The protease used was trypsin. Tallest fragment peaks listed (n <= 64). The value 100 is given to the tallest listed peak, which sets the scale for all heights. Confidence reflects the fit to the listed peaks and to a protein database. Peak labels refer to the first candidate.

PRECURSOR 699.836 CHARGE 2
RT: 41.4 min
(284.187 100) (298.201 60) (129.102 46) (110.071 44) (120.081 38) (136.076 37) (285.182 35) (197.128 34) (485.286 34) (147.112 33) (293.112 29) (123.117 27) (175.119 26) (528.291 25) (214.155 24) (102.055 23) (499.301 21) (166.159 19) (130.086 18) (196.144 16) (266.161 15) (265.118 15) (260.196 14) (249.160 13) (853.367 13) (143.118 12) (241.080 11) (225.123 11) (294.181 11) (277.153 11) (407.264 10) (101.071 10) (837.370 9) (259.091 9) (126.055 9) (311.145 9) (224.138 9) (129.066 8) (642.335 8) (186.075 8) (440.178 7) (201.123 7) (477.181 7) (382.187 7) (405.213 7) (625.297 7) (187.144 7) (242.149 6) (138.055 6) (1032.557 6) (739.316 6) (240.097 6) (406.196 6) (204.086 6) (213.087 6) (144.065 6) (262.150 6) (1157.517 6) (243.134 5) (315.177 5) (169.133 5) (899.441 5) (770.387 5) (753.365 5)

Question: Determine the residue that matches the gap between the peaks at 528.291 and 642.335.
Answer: Measured gap 114.044 versus residue mass 114.043: a match to asparagine (N).

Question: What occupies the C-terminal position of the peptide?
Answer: Lysine (K).

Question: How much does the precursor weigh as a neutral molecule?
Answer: Take the m/z, subtract 1.00728, multiply what remains by 2, and you get 1397.657 Da.

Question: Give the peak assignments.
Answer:
mz,ion
129.102,y1-H2O
110.071,imm H
120.081,imm F
147.112,y1
528.291,y4
214.155,a2
102.055,imm E
130.086,y1-NH3
266.161,y2-H2O
853.367,b7-H2O
225.123,b2-NH3
101.071,a1
224.138,b2-H2O
642.335,y5
382.187,internal-PFH
242.149,b2
739.316,b6-H2O
1157.517,y9
899.441,y7
770.387,y6
753.365,y6-NH3

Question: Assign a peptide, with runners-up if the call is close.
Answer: QLEEEQNPFHK
Match confidence: high, 99%

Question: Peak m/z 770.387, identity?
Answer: The annotation at m/z 770.387 is y6, which stands for the last 6 residues (QNPFHK), charge 1+.

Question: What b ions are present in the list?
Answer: b2.

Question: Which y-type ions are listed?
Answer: y1, y4, y5, y6, y7 and y9.